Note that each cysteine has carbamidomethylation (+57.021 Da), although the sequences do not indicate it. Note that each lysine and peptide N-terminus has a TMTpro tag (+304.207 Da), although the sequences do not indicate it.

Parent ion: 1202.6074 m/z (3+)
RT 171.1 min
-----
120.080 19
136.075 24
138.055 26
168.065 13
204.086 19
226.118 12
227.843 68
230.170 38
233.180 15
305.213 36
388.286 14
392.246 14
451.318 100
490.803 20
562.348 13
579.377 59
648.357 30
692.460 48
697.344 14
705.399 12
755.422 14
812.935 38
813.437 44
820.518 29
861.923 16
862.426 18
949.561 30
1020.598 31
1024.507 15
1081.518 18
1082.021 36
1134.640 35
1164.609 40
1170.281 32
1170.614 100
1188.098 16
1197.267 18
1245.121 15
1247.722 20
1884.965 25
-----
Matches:
* SSKS(ph)AEDLTDGSYDDVLNAEQLQK (prob. 50%)
* SS(ph)KSAEDLTDGSYDDVLNAEQLQK (prob. 40%)
* S(ph)SKSAEDLTDGSYDDVLNAEQLQK (prob. 5%)
Marked peaks (best match):
-----
120.080 19 <unknown>
136.075 24 <immonium Y>
138.055 26 <unknown>
168.065 13 <unknown>
204.086 19 <unknown>
226.118 12 <unknown>
227.843 68 <unknown>
230.170 38 <unknown>
233.180 15 <unknown>
305.213 36 <tag ion>
388.286 14 <unknown>
392.246 14 <b1>
451.318 100 <y1>
490.803 20 <b4-98^2>
562.348 13 <y2-17>
579.377 59 <y2>
648.357 30 <b7-98^2>
692.460 48 <y3>
697.344 14 <b7^2>
705.399 12 <unknown>
755.422 14 <b9-98^2>
812.935 38 <b10-98^2>
813.437 44 <b10-98^2+i>
820.518 29 <y4>
861.923 16 <b10^2>
862.426 18 <b10^2+i>
949.561 30 <y5>
1020.598 31 <y6>
1024.507 15 <unknown>
1081.518 18 <b15-98^2>
1082.021 36 <b15-98^2+i>
1134.640 35 <y7>
1164.609 40 <unknown>
1170.281 32 <unknown>
1170.614 100 <unknown>
1188.098 16 <unknown>
1197.267 18 <unknown>
1245.121 15 <unknown>
1247.722 20 <y8>
1884.965 25 <unknown>
-----

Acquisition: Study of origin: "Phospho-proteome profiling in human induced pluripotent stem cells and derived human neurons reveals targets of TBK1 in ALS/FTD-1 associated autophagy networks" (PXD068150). The analysed material came from Homo sapiens. Sample conditions: method: TMTpro 18-plex, Orbitrap HCD MS2. The peptides result from digestion with trypsin. Ions fragmented via HCD.